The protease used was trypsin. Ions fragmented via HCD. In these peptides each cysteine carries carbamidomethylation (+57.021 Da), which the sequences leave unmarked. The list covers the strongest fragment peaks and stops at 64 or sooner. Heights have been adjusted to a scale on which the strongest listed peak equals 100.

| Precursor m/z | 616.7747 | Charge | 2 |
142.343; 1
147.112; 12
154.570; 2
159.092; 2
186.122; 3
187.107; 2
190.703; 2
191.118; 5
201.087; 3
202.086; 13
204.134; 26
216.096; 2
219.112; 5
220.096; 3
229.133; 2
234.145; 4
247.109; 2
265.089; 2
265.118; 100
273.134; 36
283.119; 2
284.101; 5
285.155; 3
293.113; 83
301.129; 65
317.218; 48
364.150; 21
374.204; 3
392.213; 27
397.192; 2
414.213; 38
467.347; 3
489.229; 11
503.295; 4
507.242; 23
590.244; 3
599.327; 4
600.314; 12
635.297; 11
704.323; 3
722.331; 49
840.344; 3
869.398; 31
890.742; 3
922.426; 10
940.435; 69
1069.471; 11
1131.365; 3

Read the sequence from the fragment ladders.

Precursor (2+) at m/z 616.7747: neutral mass 1231.535 Da.

y ladder, starting at 19.018 for water plus a proton, read from the C-terminus:
y1 147.112: +128.094 = K
y2 234.145: +87.033 = S
y4 392.213: +158.068 = tentatively A + S, or G + T, order unknown
y5 507.242: +115.029 = D
y6 635.297: +128.055 = Q
y7 722.331: +87.034 = S
y8 869.398: +147.067 = F
y9 940.435: +71.037 = A
y10 1069.471: +129.036 = E
Last y ion to whole peptide (MH+): 163.07 = Y

b-ion series, N-terminus onward, starting at 1.007 (a proton):
b2 293.113: +292.106 = tentatively E + Y, order unknown
b3 364.150: +71.037 = A

These steps get as far as YEAFSQD<158.068>SK, leaving the gaps open.

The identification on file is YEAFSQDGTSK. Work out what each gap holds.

The gap of 158.068 is GT, calculated 158.069.
Total: 1231.536 Da calculated, 1231.535 Da from the precursor.

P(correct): 99%
Annotation: {"265.118": "a2", "293.113": "b2", "940.435": "y9", "722.331": "y7", "869.398": "y8", "392.213": "y4", "507.242": "y5", "364.150": "b3", "147.112": "y1", "1069.471": "y10", "489.229": "y5-H2O", "635.297": "y6", "922.426": "y9-H2O", "191.118": "int AF-CO", "219.112": "int AF", "234.145": "y2", "704.323": "y7-H2O", "374.204": "y4-H2O", "201.087": "int EA", "216.096": "int SQ"}